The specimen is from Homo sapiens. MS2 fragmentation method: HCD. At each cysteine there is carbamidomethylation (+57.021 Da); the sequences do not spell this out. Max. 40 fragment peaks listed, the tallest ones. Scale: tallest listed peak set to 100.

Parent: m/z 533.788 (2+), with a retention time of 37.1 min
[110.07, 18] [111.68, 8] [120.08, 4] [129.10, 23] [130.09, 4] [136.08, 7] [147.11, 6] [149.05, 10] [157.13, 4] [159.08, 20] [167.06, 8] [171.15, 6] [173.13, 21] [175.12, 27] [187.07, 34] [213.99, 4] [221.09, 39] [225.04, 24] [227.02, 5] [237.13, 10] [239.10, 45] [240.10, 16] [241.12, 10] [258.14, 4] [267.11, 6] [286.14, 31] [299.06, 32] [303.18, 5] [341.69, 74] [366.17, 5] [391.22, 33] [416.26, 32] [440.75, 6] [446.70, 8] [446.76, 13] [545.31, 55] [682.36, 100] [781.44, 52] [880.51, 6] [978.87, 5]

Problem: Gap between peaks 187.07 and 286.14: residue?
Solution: With a residue mass of 99.07, valine (V) matches the gap of 99.07.

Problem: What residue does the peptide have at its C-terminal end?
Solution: Residue: arginine (R).

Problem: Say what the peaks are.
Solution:
175.12 → y1
303.18 → y2
416.26 → y3
545.31 → y4
682.36 → y5
341.69 → y5²⁺
781.44 → y6
391.22 → y6²⁺
880.51 → y7
440.75 → y7²⁺
187.07 → b2
286.14 → b3
159.08 → a2
258.14 → a3
237.13 → int(VH)
267.11 → int(HE)
110.07 → H immonium

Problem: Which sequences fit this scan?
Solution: {"N(deam)AVVHELQR": 0.99}